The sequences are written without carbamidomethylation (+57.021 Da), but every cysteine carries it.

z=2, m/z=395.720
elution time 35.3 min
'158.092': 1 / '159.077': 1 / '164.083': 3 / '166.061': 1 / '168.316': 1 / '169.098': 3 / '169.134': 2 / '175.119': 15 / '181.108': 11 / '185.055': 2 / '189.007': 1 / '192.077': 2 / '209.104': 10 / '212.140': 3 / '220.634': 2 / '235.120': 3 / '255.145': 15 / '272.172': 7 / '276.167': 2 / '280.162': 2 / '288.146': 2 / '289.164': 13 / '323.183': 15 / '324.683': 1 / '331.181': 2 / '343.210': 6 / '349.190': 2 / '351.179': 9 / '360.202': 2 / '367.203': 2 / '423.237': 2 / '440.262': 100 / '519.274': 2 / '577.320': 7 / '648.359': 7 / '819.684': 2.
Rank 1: AAAHPAPR (0.99)
Modifications: none
Calculated mass: 789.4246 Da
Intensity explained: 89%
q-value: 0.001
Precursor neutral mass: 789.425 Da
Order not fixed by the main ion series: none
Marked peaks:
'158.092': 1 <y1-17> / '159.077': 1 <n/a> / '164.083': 3 <n/a> / '166.061': 1 <n/a> / '168.316': 1 <n/a> / '169.098': 3 <internal PA> / '169.134': 2 <n/a> / '175.119': 15 <y1> / '181.108': 11 <internal AH-28> / '185.055': 2 <n/a> / '189.007': 1 <n/a> / '192.077': 2 <n/a> / '209.104': 10 <internal AH> / '212.140': 3 <n/a> / '220.634': 2 <y4(2+)> / '235.120': 3 <internal HP> / '255.145': 15 <y2-17> / '272.172': 7 <y2> / '276.167': 2 <n/a> / '280.162': 2 <n/a> / '288.146': 2 <n/a> / '289.164': 13 <y5(2+)> / '323.183': 15 <a4> / '324.683': 1 <y6(2+)> / '331.181': 2 <n/a> / '343.210': 6 <y3> / '349.190': 2 <n/a> / '351.179': 9 <b4> / '360.202': 2 <y7(2+)> / '367.203': 2 <n/a> / '423.237': 2 <y4-17> / '440.262': 100 <y4> / '519.274': 2 <b6> / '577.320': 7 <y5> / '648.359': 7 <y6> / '819.684': 2 <n/a>.

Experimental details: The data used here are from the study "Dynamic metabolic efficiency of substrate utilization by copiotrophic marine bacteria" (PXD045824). The study covers Alteromonas macleodii and Ruegeria pomeroyi DSS-3. Experimental condition: strain: DSS-3; material: cells; medium: acetate. Proteins were proteolysed with trypsin. Instrument | Orbitrap Fusion.